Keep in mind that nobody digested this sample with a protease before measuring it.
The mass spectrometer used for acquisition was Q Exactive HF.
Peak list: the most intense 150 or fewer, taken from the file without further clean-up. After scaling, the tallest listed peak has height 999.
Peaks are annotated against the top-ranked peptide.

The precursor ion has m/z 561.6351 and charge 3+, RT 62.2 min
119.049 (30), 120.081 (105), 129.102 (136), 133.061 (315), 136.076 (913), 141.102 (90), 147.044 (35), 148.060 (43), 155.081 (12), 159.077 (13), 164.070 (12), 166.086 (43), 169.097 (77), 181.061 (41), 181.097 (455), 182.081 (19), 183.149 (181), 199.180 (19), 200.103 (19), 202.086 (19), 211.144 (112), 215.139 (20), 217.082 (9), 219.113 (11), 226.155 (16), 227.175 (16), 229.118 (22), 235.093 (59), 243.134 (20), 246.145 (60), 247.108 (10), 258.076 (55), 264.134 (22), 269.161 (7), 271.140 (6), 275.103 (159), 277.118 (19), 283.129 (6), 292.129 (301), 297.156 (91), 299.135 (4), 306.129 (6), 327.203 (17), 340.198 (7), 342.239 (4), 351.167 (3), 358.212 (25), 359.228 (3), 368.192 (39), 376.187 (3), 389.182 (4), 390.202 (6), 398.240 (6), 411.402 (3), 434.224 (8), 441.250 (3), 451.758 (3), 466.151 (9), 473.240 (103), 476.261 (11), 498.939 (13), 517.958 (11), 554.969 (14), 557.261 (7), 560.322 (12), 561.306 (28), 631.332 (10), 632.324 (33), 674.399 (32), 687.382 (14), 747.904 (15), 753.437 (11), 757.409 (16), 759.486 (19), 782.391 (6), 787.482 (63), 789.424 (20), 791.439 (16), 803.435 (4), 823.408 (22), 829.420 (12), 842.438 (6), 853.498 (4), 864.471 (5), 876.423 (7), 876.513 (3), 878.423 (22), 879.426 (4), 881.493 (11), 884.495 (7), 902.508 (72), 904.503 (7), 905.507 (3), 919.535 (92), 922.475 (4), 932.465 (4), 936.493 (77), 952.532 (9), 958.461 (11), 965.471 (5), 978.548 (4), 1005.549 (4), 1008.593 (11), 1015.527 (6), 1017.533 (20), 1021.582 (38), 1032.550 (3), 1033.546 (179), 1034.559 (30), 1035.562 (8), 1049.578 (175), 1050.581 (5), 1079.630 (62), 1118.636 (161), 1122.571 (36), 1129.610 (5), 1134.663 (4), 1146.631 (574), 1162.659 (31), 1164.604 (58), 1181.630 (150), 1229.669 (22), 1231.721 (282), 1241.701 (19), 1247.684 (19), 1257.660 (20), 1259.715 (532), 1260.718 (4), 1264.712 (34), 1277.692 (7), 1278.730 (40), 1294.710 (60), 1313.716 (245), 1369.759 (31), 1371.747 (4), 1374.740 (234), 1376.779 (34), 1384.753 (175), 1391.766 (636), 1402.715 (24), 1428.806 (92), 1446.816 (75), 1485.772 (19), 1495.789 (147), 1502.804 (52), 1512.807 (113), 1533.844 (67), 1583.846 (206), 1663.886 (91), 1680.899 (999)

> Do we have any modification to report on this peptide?
No modifications to list.

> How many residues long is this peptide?
It contains 13 residues.

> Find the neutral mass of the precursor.
Neutral mass: 1681.883 Da; formula: (m/z − 1.00728) × 3.

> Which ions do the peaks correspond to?
immonium F = 120.081, y1 = 133.061, immonium Y = 136.076, y2-NH3 = 229.118, y2 = 246.145, a2 = 264.134, b2-NH3 = 275.103, b2 = 292.129, int. PLF = 358.212, y3 = 359.228, int. LFD = 376.187, b3 = 389.182, int. FEI = 390.202, y7-NH3++ = 451.758, int. PLFD = 473.240, y11-H2O++ = 687.382, y6 = 791.439, y7-NH3 = 902.508, y7 = 919.535, y8-NH3 = 1017.533, y9-NH3 = 1164.604, y9 = 1181.630, y10-NH3 = 1277.692, y10 = 1294.710, y11-NH3 = 1374.740, y11 = 1391.766, y12-NH3 = 1502.804

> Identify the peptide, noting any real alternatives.
#1 YQPLFDKRFEIIN (0.99)

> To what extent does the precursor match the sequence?
The deviation from the calculated m/z of 561.6349 is +0.4 ppm.

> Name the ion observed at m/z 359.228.
m/z 359.228, ion y3, the last 3 residues (IIN), charge 1+.

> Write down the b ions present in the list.
b2 and b3.

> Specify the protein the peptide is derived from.
Nucleosome assembly protein 1-like 1 (NAP1L1, P55209, Homo sapiens), residues 110 to 122.